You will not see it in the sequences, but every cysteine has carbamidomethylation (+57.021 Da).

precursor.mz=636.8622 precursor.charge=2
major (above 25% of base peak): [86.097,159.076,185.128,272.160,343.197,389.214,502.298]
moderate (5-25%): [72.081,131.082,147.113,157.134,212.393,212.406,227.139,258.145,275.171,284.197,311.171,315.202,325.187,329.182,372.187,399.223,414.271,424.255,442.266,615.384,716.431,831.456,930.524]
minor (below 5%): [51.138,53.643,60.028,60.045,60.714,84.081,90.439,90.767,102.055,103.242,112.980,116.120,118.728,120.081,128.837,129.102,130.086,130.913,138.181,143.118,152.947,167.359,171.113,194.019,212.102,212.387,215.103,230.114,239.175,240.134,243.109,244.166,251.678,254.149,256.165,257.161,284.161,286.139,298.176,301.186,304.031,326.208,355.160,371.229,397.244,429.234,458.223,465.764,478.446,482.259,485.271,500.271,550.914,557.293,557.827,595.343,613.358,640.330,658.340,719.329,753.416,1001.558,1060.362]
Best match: SALAVDTILNQK
Confidence: confident, 99%
Other contenders: nothing close
Calculated monoisotopic mass: 1271.7085 Da
Cleavages seen: 10 of 11
Protein's organism: Cryptococcus neoformans
Stretches of unproven order: S1-A2
Assigned peaks: 60.045 a1; 72.081 imm. V; 84.081 imm. K-NH3; 86.097 imm. L/I; 129.102 y1-H2O; 130.086 y1-NH3; 131.082 a2; 143.118 internal-AV-CO; 147.113 y1; 157.134 internal-AL-CO; 159.076 b2; 171.113 internal-AV; 185.128 internal-AL; 215.103 internal-VD; 243.109 internal-NQ; 244.166 a3; 254.149 b3-H2O; 256.165 internal-ALA; 257.161 y2-H2O; 258.145 y2-NH3; 272.160 b3; 275.171 y2; 284.197 internal-LAV; 286.139 internal-AVD; 315.202 a4; 325.187 b4-H2O; 343.197 b4; 372.187 y3-NH3; 389.214 y3; 399.223 internal-LAVD; 414.271 a5; 424.255 b5-H2O; 429.234 internal-VDTI; 442.266 b5; 465.764 y8^2; 485.271 y4-NH3; 502.298 y4; 557.293 b6; 557.827 y10^2; 615.384 y5; 640.330 b7-H2O; 658.340 b7; 716.431 y6; 753.416 b8-H2O; 831.456 y7; 930.524 y8; 1001.558 y9

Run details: The sample originates from Cryptococcus neoformans VNI. The study asks how combined iron and copper exposure changes the cytoplasmic proteome of two clinical isolates of Cryptococcus neoformans var. grubii VNI with high and low pathogenicity. Each isolate was grown in minimal medium with or without 50 µM iron plus 500 µM copper, in four biological replicates, and the conditions were compared by label-free quantitative proteomics. Conditions of this sample: strain: clinical isolate 2807 (VNI); material: cytoplasmic protein extract of yeast cells; medium: minimal medium. Protease: trypsin. Acquisition was done on Q Exactive HF.